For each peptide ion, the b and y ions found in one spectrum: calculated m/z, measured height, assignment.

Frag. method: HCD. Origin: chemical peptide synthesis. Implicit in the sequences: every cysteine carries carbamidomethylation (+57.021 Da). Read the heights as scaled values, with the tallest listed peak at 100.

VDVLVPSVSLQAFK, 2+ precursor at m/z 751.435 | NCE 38
147.113 (I=14) (y1)
215.103 (I=37) (b2)
294.181 (I=7) (y2)
314.171 (I=100) (b3)
365.218 (I=9) (y3)
427.255 (I=35) (b4)
488.777 (I=5) (y9(2+))
493.277 (I=14) (y4)
538.311 (I=3) (y10(2+))
606.361 (I=9) (y5)
693.393 (I=12) (y6)
792.461 (I=5) (y7)
879.493 (I=8) (y8)
976.546 (I=69) (y9)
1075.615 (I=7) (y10)
1188.699 (I=3) (y11)

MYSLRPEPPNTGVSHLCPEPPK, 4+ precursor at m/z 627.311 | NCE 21
147.113 (I=3) (y1)
295.111 (I=17) (b2)
341.218 (I=4) (y3)
439.215 (I=3) (b7(2+))
479.238 (I=2) (y13(3+))
487.742 (I=7) (b8(2+))
511.589 (I=3) (y14(3+))
543.940 (I=15) (y15(3+))
610.808 (I=6) (y11(2+))
619.305 (I=6) (y17(3+))
661.332 (I=4) (y12(2+))
709.034 (I=7) (y19(3+))
718.354 (I=4) (y13(2+))
727.344 (I=12) (y6)
738.044 (I=100) (y20(3+))
766.880 (I=10) (y14(2+))
792.399 (I=72) (y21(3+))
815.406 (I=6) (y15(2+))
877.424 (I=15) (b7)

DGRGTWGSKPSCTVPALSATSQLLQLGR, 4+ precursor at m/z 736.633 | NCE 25
175.119 (I=10) (y1)
232.140 (I=37) (y2)
293.687 (I=2) (y5(2+))
345.224 (I=36) (y3)
414.259 (I=2) (y7(2+))
457.775 (I=3) (y8(2+))
473.283 (I=58) (y4)
487.226 (I=4) (b5)
497.233 (I=6) (b14(3+))
508.298 (I=4) (y9(2+))
529.584 (I=2) (b15(3+))
553.263 (I=4) (b16(3+))
586.367 (I=98) (y5)
590.958 (I=11) (b17(3+))
619.969 (I=12) (b18(3+))
643.648 (I=3) (b19(3+))
643.875 (I=1) (y12(2+))
645.288 (I=2) (b12(2+))
673.305 (I=12) (b6)
677.330 (I=20) (b20(3+))
695.812 (I=10) (b13(2+))
699.451 (I=53) (y6)
706.341 (I=4) (b21(3+))
745.346 (I=100) (b14(2+))
749.027 (I=3) (b22(3+))
786.722 (I=22) (b23(3+))
793.873 (I=2) (b15(2+))
817.359 (I=10) (b8)
824.416 (I=2) (b24(3+))
827.510 (I=34) (y7)
829.391 (I=48) (b16(2+))
885.933 (I=38) (b17(2+))
904.797 (I=4) (b26(3+))
914.542 (I=38) (y8)
929.449 (I=21) (b18(2+))
945.454 (I=7) (b9)
964.968 (I=25) (b19(2+))
1000.036 (I=1) (y19(2+))
1015.589 (I=24) (y9)
1059.008 (I=4) (b21(2+))
1086.627 (I=7) (y10)
1123.037 (I=14) (b22(2+))
1173.659 (I=7) (y11)
1179.579 (I=6) (b23(2+))
1236.121 (I=1) (b24(2+))
1286.743 (I=2) (y12)
1454.833 (I=2) (y14)
1489.685 (I=2) (b14)

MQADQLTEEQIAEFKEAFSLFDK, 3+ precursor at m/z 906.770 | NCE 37
147.113 (I=26) (y1)
260.106 (I=100) (b2)
262.140 (I=40) (y2)
331.143 (I=30) (b3)
409.208 (I=44) (y3)
446.170 (I=19) (b4)
522.292 (I=14) (y4)
574.229 (I=6) (b5)
609.324 (I=33) (y5)
687.313 (I=6) (b6)
716.361 (I=6) (y12(2+))
756.393 (I=26) (y6)
772.903 (I=8) (y13(2+))
827.430 (I=25) (y7)
901.454 (I=8) (y15(2+))
956.472 (I=32) (y8)
1016.499 (I=9) (y17(2+))
1084.567 (I=22) (y9)
1231.636 (I=28) (y10)
1360.678 (I=20) (y11)
1431.715 (I=42) (y12)
1544.800 (I=14) (y13)
1801.901 (I=4) (y15)

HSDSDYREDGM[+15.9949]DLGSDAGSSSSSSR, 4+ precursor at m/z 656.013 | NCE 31
175.119 (I=5) (y1)
225.098 (I=4) (b2)
340.125 (I=3) (b3)
349.183 (I=7) (y3)
436.215 (I=25) (y4)
437.163 (I=5) (b11(3+))
475.505 (I=10) (b12(3+))
523.247 (I=37) (y5)
532.207 (I=9) (b14(3+))
542.184 (I=10) (b5)
553.213 (I=5) (b9(2+))
581.723 (I=5) (b10(2+))
610.279 (I=46) (y6)
697.311 (I=26) (y7)
712.755 (I=100) (b12(2+))
754.333 (I=63) (y8)
769.297 (I=34) (b13(2+))
797.807 (I=27) (b14(2+))
825.370 (I=14) (y9)
841.323 (I=11) (b15(2+))
898.837 (I=57) (b16(2+))
934.355 (I=13) (b17(2+))
940.397 (I=5) (y10)
962.866 (I=13) (b18(2+))
1027.429 (I=5) (y11)
1084.450 (I=7) (y12)

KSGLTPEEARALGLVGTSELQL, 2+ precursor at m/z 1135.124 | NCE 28
216.134 (I=3) (b2)
260.160 (I=15) (y2)
373.245 (I=7) (y3)
386.240 (I=9) (b4)
487.287 (I=32) (b5)
589.319 (I=5) (y5)
713.383 (I=6) (b7)
747.388 (I=16) (y7)
761.933 (I=7) (b15(2+))
790.444 (I=4) (b16(2+))
840.968 (I=12) (b17(2+))
842.425 (I=12) (b8)
843.457 (I=4) (y16(2+))
846.457 (I=8) (y8)
884.484 (I=8) (b18(2+))
891.983 (I=4) (y17(2+))
949.005 (I=52) (b19(2+))
1005.547 (I=79) (b20(2+))
1069.564 (I=100) (b10)
1069.576 (I=100) (b21(2+))
1071.076 (I=6) (y21(2+))
1253.685 (I=12) (b12)
1423.790 (I=7) (b14)
1522.859 (I=6) (b15)

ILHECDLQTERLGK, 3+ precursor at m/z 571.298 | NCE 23
147.113 (I=8) (y1)
227.175 (I=18) (b2)
237.163 (I=5) (y4(2+))
352.208 (I=4) (y6(2+))
364.234 (I=15) (b3)
384.671 (I=3) (b6(2+))
416.238 (I=7) (y7(2+))
441.213 (I=4) (b7(2+))
472.780 (I=32) (y8(2+))
505.242 (I=9) (b8(2+))
530.293 (I=7) (y9(2+))
555.766 (I=3) (b9(2+))
602.362 (I=7) (y5)
610.309 (I=9) (y10(2+))
653.308 (I=4) (b5)
674.830 (I=32) (y11(2+))
698.338 (I=3) (b11(2+))
703.410 (I=21) (y6)
743.359 (I=100) (y12(2+))
754.880 (I=5) (b12(2+))
768.334 (I=26) (b6)
783.391 (I=9) (b13(2+))
799.901 (I=7) (y13(2+))
831.468 (I=8) (y7)
881.419 (I=10) (b7)

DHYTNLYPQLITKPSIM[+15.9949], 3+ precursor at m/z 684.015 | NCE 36
166.053 (I=43) (y1)
253.093 (I=45) (b2)
279.137 (I=14) (y2)
366.169 (I=5) (y3)
372.669 (I=3) (b6(2+))
416.156 (I=33) (b3)
454.201 (I=2) (b7(2+))
463.222 (I=100) (y4)
502.727 (I=1) (b8(2+))
517.204 (I=12) (b4)
523.799 (I=2) (y9(2+))
572.326 (I=23) (y10(2+))
591.317 (I=22) (y5)
631.247 (I=44) (b5)
653.857 (I=1) (y11(2+))
692.365 (I=44) (y6)
744.331 (I=95) (b6)
805.449 (I=29) (y7)
907.394 (I=43) (b7)
918.533 (I=23) (y8)
1046.591 (I=4) (y9)
1132.506 (I=7) (b9)
1143.644 (I=8) (y10)
1245.590 (I=1) (b10)

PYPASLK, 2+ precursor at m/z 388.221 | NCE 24
147.113 (I=4) (y1)
258.163 (I=4) (y5(2+))
260.197 (I=2) (y2)
261.123 (I=22) (b2)
339.695 (I=2) (y6(2+))
347.229 (I=4) (y3)
418.266 (I=2) (y4)
429.213 (I=1) (b4)
515.319 (I=100) (y5)
678.382 (I=15) (y6)

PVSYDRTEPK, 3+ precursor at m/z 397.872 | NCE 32
147.113 (I=26) (y1)
187.108 (I=7) (y3(2+))
197.128 (I=20) (b2)
244.166 (I=100) (y2)
284.160 (I=4) (b3)
315.682 (I=4) (y5(2+))
359.680 (I=2) (b6(2+))
373.196 (I=1) (y6(2+))
410.203 (I=3) (b7(2+))
454.727 (I=6) (y7(2+))
474.725 (I=6) (b8(2+))
498.243 (I=41) (y8(2+))
547.777 (I=20) (y9(2+))
562.251 (I=1) (b5)
630.357 (I=7) (y5)
745.384 (I=12) (y6)
908.447 (I=13) (y7)
948.442 (I=4) (b8)
995.479 (I=20) (y8)

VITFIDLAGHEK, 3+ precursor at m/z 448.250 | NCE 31
147.113 (I=14) (y1)
213.160 (I=31) (b2)
271.140 (I=4) (y5(2+))
276.155 (I=11) (y2)
314.207 (I=10) (b3)
327.682 (I=5) (y6(2+))
385.196 (I=5) (y7(2+))
413.214 (I=15) (y3)
441.738 (I=7) (y8(2+))
461.276 (I=6) (b4)
470.236 (I=42) (y4)
515.272 (I=6) (y9(2+))
541.273 (I=66) (y5)
565.796 (I=7) (y10(2+))
654.357 (I=57) (y6)
689.387 (I=4) (b6)
769.384 (I=100) (y7)
882.468 (I=78) (y8)
1029.536 (I=12) (y9)
1130.584 (I=6) (y10)